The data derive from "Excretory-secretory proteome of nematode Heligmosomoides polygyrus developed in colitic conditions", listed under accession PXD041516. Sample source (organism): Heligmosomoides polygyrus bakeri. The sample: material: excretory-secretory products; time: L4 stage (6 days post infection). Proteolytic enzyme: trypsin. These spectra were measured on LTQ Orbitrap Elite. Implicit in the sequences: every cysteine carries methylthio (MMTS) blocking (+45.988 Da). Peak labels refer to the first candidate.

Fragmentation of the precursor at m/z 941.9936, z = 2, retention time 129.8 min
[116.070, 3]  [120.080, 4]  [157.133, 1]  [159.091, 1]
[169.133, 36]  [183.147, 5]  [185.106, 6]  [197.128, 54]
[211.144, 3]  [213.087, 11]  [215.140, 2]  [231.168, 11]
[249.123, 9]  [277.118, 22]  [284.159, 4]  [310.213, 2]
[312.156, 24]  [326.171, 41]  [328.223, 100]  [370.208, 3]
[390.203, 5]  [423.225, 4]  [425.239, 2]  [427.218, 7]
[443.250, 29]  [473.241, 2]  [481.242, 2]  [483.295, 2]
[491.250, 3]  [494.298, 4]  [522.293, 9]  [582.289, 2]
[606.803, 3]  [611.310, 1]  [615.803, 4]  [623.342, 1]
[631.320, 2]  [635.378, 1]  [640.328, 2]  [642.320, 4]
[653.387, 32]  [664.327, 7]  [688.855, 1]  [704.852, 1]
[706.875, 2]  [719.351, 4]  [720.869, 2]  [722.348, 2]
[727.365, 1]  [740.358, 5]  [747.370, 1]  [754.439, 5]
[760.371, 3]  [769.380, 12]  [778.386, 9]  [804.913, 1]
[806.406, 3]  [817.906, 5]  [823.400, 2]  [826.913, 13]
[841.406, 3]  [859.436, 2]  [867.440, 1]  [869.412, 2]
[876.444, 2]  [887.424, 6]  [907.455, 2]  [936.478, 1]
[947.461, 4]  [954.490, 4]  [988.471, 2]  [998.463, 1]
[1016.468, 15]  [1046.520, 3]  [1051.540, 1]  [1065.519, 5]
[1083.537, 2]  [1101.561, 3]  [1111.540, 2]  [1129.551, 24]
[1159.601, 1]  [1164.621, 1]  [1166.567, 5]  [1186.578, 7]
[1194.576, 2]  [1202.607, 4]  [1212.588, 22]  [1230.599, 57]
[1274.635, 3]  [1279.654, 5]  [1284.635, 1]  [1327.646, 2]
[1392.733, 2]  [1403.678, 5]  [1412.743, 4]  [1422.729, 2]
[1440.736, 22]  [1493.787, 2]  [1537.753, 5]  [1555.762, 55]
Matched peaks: {"y2": 231.168, "y3": 328.223, "y4": 443.250, "y6": 653.387, "y7": 754.439, "y13": 1392.733, "y14": 1493.787, "b2": 277.118, "b3": 390.203, "b4": 491.250, "b8": 887.424, "b9": 1016.468, "b10": 1129.551, "b11": 1230.599, "b11(2+)": 615.803, "b12": 1327.646, "b12(2+)": 664.327, "b13": 1440.736, "b13(2+)": 720.869, "b14": 1555.762, "b14(2+)": 778.386, "b15(2+)": 826.913, "b16(2+)": 876.444, "y3-18": 310.213, "y4-18": 425.239, "y6-18": 635.378, "b4-18": 473.241, "b8-18": 869.412, "b9-18": 998.463, "b10-18": 1111.540, "b11-18": 1212.588, "b11-18(2+)": 606.803, "b13-18": 1422.729, "b14-18": 1537.753, "b14-18(2+)": 769.380, "b15-18(2+)": 817.906, "b16-18(2+)": 867.440, "a2": 249.123, "a8": 859.436, "a9": 988.471, "a10": 1101.561, "a11": 1202.607, "a13": 1412.743, "int. PV-28": 169.133, "int. PV": 197.128, "int. PI": 211.144, "int. DP": 213.087, "int. LT": 215.140, "int. DPV": 312.156, "int. PID": 326.171, "int. PIDP": 423.225, "int. TPID": 427.218, "int. THEL": 481.242, "int. PIDPV": 522.293, "immonium F": 120.080}
Suggested sequence: FELTGTTHELTPIDPVL
Assignment confidence: secure
Modifications: none; Chemical formula: C86H135N19O28; Calculated monoisotopic mass: 1881.9724 Da; Error: +0.1 ppm; Explained intensity: 85%; Cleavages seen: 12 of 16; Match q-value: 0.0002; From protein: Transthyretin-like family protein (HPBE_LOCUS7136, A0A183FJF0); Residues: 70-86; Protein's organism: Heligmosomoides polygyrus; Precursor neutral mass: 1881.973 Da